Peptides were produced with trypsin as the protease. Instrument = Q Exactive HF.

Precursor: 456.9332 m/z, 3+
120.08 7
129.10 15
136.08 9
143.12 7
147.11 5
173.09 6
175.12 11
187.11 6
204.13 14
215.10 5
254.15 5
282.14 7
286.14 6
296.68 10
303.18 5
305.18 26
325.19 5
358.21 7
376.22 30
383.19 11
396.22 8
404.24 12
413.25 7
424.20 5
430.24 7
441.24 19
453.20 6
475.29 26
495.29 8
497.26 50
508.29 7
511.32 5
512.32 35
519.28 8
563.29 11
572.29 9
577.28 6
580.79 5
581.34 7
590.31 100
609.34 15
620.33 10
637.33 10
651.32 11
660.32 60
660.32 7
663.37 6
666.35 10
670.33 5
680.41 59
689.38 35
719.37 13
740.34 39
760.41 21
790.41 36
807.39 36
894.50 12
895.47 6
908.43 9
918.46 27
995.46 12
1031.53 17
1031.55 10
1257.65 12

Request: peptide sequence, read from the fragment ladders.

Precursor neutral mass is 1367.778 Da (m/z 456.9332, charge state 3+).

In the y series, reading runs from the C-terminus and begins at water plus a proton (19.018):
y1 147.11: +128.09 = K
y2 204.13: +57.02 = G
y3 305.18: +101.05 = T
y4 376.22: +71.04 = A
y5 475.29: +99.07 = V
y6 590.31: +115.02 = D
y7 689.38: +99.07 = V
y8 760.41: +71.03 = A
Step from the final y ion to the whole peptide (MH+): 608.38 = a stretch of undetermined residues

b series, N-terminal end first, starting from the mass of a proton (1.007):
b ion 512.32: +511.31 = a stretch of undetermined residues
b ion 680.41: +168.09 = perhaps A + P (order unknown)
b ion 894.50: +214.09 = perhaps D + V (order unknown)

From b 512.32, y 760.41 and the neutral mass: 97.06 = P

The steps fix [511.31 Da]PAVDVATGK, where a mass stands for residues that they leave open.

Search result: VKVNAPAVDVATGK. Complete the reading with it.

The gap of 511.31 is VKVNA, calculated 511.312.
Its calculated mass is 1367.777 Da, and the precursor gives 1367.778.

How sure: near certain, 99%
Ion assignments: y1-H2O = 129.10 | y1 = 147.11 | internal AT = 173.09 | y2-NH3 = 187.11 | y2 = 204.13 | internal VD = 215.10 | internal AVD = 286.14 | b6-NH3^2 = 296.68 | y3 = 305.18 | y4-H2O = 358.21 | y4 = 376.22 | internal PAVD = 383.19 | internal KVNA = 413.25 | y5 = 475.29 | b5-NH3 = 495.29 | b5 = 512.32 | y6 = 590.31 | b7 = 680.41 | y7 = 689.38 | y8 = 760.41 | b9 = 894.50